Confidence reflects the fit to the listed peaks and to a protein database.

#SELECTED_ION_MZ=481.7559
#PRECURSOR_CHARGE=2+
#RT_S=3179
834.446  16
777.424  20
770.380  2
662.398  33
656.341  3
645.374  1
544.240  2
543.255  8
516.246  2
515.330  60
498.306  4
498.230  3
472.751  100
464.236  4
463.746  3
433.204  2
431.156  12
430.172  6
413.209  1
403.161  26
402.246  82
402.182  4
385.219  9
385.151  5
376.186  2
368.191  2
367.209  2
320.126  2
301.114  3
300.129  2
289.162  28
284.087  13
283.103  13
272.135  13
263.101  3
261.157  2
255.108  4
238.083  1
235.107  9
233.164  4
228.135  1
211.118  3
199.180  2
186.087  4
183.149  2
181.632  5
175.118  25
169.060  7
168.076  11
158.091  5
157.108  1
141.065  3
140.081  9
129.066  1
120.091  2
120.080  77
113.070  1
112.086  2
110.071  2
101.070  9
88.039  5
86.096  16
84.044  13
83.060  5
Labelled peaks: 175.118 = y_1+ +R | 289.162 = y_2+ +N | 402.246 = y_3+ +L | 515.330 = y_4+ +L | 662.398 = y_5+ +F | 777.424 = y_6+ +D | 834.446 = y_7+ +G | 186.087 = b_2+ +QG | 301.114 = b_3+ +D | 157.108 = y_1-H2O+ | 272.135 = y_2-NH3+ | 385.219 = y_3-NH3+ | 498.306 = y_4-NH3+ | 645.374 = y_5-NH3+ | 168.076 = b_2-H2O+ | 169.060 = b_2-NH3+ | 283.103 = b_3-H2O+ | 284.087 = b_3-NH3+ | 430.172 = b_4-H2O+ | 431.156 = b_4-NH3+ | 543.255 = b_5-H2O+ | 544.240 = b_5-NH3+ | 656.341 = b_6-H2O+ | 770.380 = b_7-H2O+ | 101.070 = a_1+ | 158.091 = a_2+ | 472.751 = parent-H2O++ | 228.135 = int. LN | 233.164 = int. FL-CO | 235.107 = int. DF-CO | 261.157 = int. FL | 263.101 = int. DF | 320.126 = int. GDF | 376.186 = int. DFL | 433.204 = int. GDFL | 84.044 = Imm-Q-NH3 | 86.096 = Imm-L/I | 88.039 = Imm-D | 112.086 = Imm-R-NH3 | 120.080 = Imm-F
Assignment: QGDFLLNR
ID confidence: 99%
PTMs: none
Calculated mass: 961.4981 Da
Mass error: -0.9 ppm
Share of listed intensity explained: 87%
Cleavages seen: 7 of 7
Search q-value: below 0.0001
Protein match: 26S proteasome non-ATPase regulatory subunit 6 homolog (RPN7, Q93Y35)
Location: 370-377
Taxon: Arabidopsis thaliana
Precursor neutral mass: 961.497 Da

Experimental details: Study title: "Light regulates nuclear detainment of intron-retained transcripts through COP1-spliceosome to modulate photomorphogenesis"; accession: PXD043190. The sample comes from Arabidopsis thaliana. Recorded for this sample: genotype: DCS1 overexpression (YFP tag); treatment: immunoprecipitation bait DCS1 (YFP tag). Protease for the digest: trypsin. Fragmentation by HCD; spectra measured on Orbitrap Fusion.